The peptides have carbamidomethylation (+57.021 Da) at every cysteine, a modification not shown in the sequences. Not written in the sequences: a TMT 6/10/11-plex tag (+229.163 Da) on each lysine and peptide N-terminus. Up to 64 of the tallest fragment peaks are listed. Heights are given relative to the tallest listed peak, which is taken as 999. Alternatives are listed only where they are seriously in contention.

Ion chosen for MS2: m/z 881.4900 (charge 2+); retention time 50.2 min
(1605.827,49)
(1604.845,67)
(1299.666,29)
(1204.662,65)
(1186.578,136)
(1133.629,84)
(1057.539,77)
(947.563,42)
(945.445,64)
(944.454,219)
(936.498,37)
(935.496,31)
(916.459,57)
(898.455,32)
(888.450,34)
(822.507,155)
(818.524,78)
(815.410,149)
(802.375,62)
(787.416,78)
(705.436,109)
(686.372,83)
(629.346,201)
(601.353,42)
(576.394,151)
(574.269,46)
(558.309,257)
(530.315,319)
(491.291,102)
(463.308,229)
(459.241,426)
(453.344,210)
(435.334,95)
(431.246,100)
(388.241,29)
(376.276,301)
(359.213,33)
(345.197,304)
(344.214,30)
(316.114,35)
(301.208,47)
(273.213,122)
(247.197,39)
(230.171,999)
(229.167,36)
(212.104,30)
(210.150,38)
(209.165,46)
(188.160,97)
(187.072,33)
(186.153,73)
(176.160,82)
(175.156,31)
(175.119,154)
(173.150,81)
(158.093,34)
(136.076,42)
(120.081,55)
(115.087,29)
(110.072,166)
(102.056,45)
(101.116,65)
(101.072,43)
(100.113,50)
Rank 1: DNVAGEELELSK
Match confidence: secure, 99%
Modifications: only the fixed ones
Monoisotopic mass: 1760.9562 Da
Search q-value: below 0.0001
From protein: Protein cordon-bleu (Cobl, Q5NBX1)
Residues the ladder does not order: none
Peak identities:
102.056  immonium E
187.072  internal GE
230.171  intact tag
316.114  internal GEE
345.197  b1
376.276  y1
431.246  a2
459.241  b2
463.308  y2
530.315  a3
558.309  b3
576.394  y3
601.353  a4
629.346  b4
686.372  b5
705.436  y4
787.416  a6
815.410  b6
818.524  y5
916.459  a7
944.454  b7
947.563  y6
1057.539  b8
1133.629  y8
1186.578  b9
1204.662  y9
1299.666  b10

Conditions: Sample source (organism): Mus musculus. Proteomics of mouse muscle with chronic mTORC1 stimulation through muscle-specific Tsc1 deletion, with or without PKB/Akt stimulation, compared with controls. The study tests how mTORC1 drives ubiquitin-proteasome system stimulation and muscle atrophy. Experimental condition: material: skeletal muscle. The protease used was trypsin. The instrument was Q Exactive HF.